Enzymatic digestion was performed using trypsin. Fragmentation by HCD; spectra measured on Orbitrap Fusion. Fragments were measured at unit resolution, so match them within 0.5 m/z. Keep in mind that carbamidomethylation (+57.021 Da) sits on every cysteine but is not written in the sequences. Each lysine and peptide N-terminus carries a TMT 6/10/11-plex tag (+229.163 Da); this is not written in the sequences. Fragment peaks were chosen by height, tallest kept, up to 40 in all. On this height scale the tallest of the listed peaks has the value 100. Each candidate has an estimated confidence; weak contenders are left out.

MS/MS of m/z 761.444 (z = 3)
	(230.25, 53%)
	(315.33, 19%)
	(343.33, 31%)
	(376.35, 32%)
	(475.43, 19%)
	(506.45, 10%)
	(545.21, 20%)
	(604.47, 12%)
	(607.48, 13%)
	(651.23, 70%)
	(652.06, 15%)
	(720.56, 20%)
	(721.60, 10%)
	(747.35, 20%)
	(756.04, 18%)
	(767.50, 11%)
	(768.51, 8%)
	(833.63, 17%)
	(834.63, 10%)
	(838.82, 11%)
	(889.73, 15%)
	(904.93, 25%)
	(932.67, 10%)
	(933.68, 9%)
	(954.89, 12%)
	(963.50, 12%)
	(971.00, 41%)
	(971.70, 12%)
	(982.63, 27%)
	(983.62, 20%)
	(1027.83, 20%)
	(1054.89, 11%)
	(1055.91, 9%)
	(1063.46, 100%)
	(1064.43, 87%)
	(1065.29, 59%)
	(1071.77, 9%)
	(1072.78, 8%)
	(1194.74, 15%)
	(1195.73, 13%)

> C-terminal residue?
Lysine, i.e. K.

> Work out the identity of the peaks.
315.33 a1, 343.33 b1, 376.35 y1, 475.43 y2, 506.45 b2, 545.21 b7^2, 604.47 y3, 607.48 b3, 651.23 b9^2, 720.56 b4, 721.60 b4 isotope, 767.50 y4, 833.63 b5, 834.63 b5 isotope, 838.82 y12^2, 904.93 b13^2, 932.67 b6, 971.00 y14^2, 982.63 y6, 983.62 y6 isotope, 1071.77 b7-NH3, 1194.74 y8, 1195.73 y8 isotope

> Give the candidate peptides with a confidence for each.
LYTLIVRPDNTYEVK
Certainty: 0.99

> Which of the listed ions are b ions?
b1, b2, b3, b4, b5, b6, b7, b9 and b13.